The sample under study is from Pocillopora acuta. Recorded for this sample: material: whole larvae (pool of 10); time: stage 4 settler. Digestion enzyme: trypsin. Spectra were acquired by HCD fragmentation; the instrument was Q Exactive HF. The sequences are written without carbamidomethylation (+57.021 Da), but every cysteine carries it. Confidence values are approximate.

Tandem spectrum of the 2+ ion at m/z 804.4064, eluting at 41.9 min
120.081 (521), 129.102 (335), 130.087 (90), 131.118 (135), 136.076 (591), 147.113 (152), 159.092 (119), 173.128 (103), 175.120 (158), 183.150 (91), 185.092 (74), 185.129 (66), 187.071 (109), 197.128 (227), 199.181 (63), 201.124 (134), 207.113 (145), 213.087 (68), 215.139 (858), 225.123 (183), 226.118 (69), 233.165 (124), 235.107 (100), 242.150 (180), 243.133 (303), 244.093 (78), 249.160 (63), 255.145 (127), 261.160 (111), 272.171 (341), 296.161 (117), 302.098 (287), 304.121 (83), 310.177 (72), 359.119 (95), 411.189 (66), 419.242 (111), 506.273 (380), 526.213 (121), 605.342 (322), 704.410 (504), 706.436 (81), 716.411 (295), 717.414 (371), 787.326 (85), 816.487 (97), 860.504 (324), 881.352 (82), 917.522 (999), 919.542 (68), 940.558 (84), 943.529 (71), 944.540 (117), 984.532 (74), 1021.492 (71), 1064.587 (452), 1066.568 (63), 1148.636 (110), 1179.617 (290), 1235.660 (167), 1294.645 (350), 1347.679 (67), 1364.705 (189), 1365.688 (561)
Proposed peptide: EIADDFGGVVVSFPR
Assignment confidence: 0.99
PTMs: none; Precursor mass error: -0.5 ppm; Cleavages seen: 12 of 14; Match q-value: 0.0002; Protein: K Homology domain-containing protein (PMEA_00017153, A0AAU9VSH4); Stretches of unproven order: E1-I2, G8-V9
Peak labels:
120.081 521 F immonium
129.102 335 unknown
130.087 90 unknown
131.118 135 unknown
136.076 591 unknown
147.113 152 unknown
159.092 119 unknown
173.128 103 unknown
175.120 158 y1
183.150 91 unknown
185.092 74 unknown
185.129 66 int(IA)
187.071 109 int(AD)
197.128 227 unknown
199.181 63 unknown
201.124 134 unknown
207.113 145 int(SF-CO)
213.087 68 unknown
215.139 858 a2
225.123 183 b2-H2O
226.118 69 unknown
233.165 124 unknown
235.107 100 int(SF)
242.150 180 unknown
243.133 303 b2
244.093 78 unknown
249.160 63 unknown
255.145 127 y2-NH3
261.160 111 unknown
272.171 341 y2
296.161 117 b3-H2O
302.098 287 int(ADD)
304.121 83 unknown
310.177 72 unknown
359.119 95 unknown
411.189 66 b4-H2O
419.242 111 y3
506.273 380 y4
526.213 121 b5-H2O
605.342 322 y5
704.410 504 y6
706.436 81 unknown
716.411 295 unknown
717.414 371 unknown
787.326 85 b8-H2O
816.487 97 unknown
860.504 324 y8
881.352 82 unknown
917.522 999 y9
919.542 68 unknown
940.558 84 unknown
943.529 71 unknown
944.540 117 unknown
984.532 74 unknown
1021.492 71 unknown
1064.587 452 y10
1066.568 63 unknown
1148.636 110 unknown
1179.617 290 y11
1235.660 167 unknown
1294.645 350 y12
1347.679 67 y13-H2O
1364.705 189 unknown
1365.688 561 y13